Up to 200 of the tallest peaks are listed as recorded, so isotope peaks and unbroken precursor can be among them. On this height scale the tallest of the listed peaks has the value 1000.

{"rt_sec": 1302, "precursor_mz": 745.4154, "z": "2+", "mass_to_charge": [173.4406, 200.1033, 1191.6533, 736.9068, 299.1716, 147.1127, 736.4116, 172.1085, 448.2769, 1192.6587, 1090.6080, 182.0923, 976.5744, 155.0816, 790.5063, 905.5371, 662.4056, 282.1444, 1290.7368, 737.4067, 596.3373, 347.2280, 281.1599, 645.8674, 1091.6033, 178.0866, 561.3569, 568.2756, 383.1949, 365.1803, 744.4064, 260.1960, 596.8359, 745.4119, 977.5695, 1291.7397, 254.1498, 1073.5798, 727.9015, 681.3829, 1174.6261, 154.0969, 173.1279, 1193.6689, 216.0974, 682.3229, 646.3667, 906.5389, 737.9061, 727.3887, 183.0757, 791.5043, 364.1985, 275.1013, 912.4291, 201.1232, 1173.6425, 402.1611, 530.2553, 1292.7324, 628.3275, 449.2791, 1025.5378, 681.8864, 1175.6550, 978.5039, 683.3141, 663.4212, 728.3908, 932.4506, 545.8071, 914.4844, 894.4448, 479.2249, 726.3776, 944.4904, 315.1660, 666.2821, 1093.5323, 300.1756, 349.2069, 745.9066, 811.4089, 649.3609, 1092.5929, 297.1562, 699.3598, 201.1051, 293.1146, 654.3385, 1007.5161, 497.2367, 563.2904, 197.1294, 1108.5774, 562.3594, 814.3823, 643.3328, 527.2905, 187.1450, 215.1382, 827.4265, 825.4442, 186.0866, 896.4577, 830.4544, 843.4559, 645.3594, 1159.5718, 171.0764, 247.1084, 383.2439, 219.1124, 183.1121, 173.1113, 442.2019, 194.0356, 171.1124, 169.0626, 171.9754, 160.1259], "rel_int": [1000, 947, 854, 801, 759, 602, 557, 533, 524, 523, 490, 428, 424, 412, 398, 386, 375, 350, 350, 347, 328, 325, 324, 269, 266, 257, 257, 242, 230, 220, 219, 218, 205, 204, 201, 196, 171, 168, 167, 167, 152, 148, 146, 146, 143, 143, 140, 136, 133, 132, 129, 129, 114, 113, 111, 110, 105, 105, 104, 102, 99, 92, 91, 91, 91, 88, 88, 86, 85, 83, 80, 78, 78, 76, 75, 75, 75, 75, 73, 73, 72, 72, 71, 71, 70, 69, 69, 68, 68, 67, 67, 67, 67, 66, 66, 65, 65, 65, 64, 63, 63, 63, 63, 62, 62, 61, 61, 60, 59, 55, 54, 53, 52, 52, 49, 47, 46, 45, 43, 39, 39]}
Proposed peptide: QAVTNADKTITSIK (prob. 0.99)
Chemical formula: C63H112N18O23
Mass error: +1.0 ppm
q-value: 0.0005
Source protein: Chaperone protein DnaK (dnaK, Q182E8)
Position in protein: 57-70
Species: Clostridioides difficile
Measured neutral mass: 1488.816 Da
Marked peaks: y(1) (147.11), internal-AV (171.11), a(2) (172.11), a(2) M+1 (173.11), internal-VT-CO (173.13), b(2)-H2O (182.09), b(2)-NH3 (183.08), internal-VT-H2O (183.11), internal-NA (186.09), internal-TI-CO (187.15), internal-TI-H2O (197.13), b(2) (200.10), b(2) M+1 (201.11), internal-VT (201.12), internal-TI (215.14), internal-TN (216.10), y(2) (260.20), b(3)-H2O (281.16), b(3)-NH3 (282.14), internal-VTN-H2O (297.16), b(3) (299.17), b(3) M+1 (300.18), internal-VTN (315.17), y(3) (347.23), b(4)-NH3 (383.19), internal-TNAD (402.16), y(4) (448.28), y(4) M+1 (449.28), b(5)-NH3 (497.24), y(10)^2 (545.81), y(5) (561.36), y(5) M+1 (562.36), b(11)-H2O^2 (563.29), b(6)-NH3 (568.28), y(11)^2 (596.34), y(11)^2 M+1 (596.84), y(12)^2 (645.87), y(12)^2 M+1 (646.37), y(6) (662.41), y(13)^2 (681.38), y(13)^2 M+1 (681.89), b(7)-H2O (682.32), parent-H2O^2 (736.41), parent-NH3^2 (736.91), parent-NH3^2 M+1 (737.41), parent-NH3^2 M+2 (737.91), parent^2 (745.41), y(7) (790.51), y(7) M+1 (791.50), b(8)-NH3 (811.41), y(8) (905.54), y(8) M+1 (906.54), b(9)-NH3 (912.43), y(9) (976.57), y(9) M+1 (977.57), b(10)-NH3 (1025.54), y(10)-NH3 (1073.58), y(10) (1090.61), y(10) M+1 (1091.60), y(11)-H2O (1173.64), y(11)-NH3 (1174.63), y(11) (1191.65), y(11) M+1 (1192.66), y(11) M+2 (1193.67), y(12) (1290.74), y(12) M+1 (1291.74), y(12) M+2 (1292.73)

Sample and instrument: Sample: Clostridioides difficile 630. Experimental condition: strain: 630; material: cell lysate; extract: RNA-bait pull-down eluate (streptavidin beads). Proteins were digested with trypsin. Note that the data were acquired on Orbitrap Fusion with HCD fragmentation.